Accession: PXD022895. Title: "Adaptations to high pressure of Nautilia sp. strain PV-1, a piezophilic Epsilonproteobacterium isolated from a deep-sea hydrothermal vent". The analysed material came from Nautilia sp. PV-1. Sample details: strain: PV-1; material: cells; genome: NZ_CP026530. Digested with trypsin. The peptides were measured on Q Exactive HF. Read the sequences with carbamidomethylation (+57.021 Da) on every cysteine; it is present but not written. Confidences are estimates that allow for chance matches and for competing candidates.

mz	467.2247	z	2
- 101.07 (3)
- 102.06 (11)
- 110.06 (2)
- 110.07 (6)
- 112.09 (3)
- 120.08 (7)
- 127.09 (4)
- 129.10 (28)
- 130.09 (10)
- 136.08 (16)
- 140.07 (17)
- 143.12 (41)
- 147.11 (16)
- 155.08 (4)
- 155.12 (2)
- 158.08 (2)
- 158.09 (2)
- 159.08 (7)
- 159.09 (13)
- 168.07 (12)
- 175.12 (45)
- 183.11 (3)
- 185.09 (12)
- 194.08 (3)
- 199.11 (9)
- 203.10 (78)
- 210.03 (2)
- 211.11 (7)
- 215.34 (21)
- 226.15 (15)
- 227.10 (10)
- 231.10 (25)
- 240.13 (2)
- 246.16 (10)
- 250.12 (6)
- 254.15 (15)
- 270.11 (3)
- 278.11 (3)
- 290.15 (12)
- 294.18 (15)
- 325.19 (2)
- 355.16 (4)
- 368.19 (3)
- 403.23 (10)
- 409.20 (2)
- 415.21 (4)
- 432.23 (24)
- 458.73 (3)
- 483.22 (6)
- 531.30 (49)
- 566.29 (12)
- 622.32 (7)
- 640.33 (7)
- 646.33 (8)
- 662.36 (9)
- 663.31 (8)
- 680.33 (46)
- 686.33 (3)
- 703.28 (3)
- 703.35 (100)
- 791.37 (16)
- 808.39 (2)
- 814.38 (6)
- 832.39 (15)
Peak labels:
175.12 → y1 +R
246.16 → y2 +A
432.23 → y3 +W
531.30 → y4 +V
646.33 → y5 +D
703.35 → y6 +G
832.39 → y7 +E
231.10 → b2 +TE
158.09 → y1-NH3
415.21 → y3-NH3
686.33 → y6-NH3
814.38 → y7-H2O
270.11 → b3-H2O
203.10 → a2
102.06 → immonium E
112.09 → immonium R-NH3
159.09 → immonium W
Peptide matches:
1. TEGDVWAR [99%]
Mods: none | Monoisotopic mass: 932.4352 Da | Precursor error: -0.4 ppm | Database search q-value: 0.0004 | Protein: Ech Hydrogenase, Subunit (NAMH_0634, B9L8U2) | Order not shown by the fragments: none